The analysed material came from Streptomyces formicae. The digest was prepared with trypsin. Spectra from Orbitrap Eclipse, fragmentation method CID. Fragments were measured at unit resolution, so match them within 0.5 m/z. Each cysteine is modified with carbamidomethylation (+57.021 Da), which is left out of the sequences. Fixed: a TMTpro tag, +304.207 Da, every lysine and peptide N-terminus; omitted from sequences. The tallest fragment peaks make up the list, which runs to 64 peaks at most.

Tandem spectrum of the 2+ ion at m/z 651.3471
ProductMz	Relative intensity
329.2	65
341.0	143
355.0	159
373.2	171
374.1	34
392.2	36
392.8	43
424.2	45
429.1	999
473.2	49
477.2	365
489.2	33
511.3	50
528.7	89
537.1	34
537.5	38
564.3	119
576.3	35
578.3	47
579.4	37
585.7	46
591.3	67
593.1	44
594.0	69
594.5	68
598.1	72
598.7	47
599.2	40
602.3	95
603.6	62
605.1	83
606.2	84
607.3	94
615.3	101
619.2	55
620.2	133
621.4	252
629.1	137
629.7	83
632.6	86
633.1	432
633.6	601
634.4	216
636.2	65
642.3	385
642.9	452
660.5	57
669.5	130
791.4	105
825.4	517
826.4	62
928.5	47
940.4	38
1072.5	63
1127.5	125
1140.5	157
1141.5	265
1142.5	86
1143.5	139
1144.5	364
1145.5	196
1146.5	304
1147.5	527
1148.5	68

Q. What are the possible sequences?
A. GDSNIHQAR (very strong)

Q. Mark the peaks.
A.
y7: 825.4
p-H2O^2+: 642.3
b2: 477.2
b8: 1127.5
b3: 564.3
b5: 791.4
y5-NH3: 607.3
b7^2+: 528.7
y7 isotope: 826.4
y4: 511.3
b6: 928.5
y8: 940.4

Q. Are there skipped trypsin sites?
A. The peptide contains none.

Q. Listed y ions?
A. y4, y7 and y8.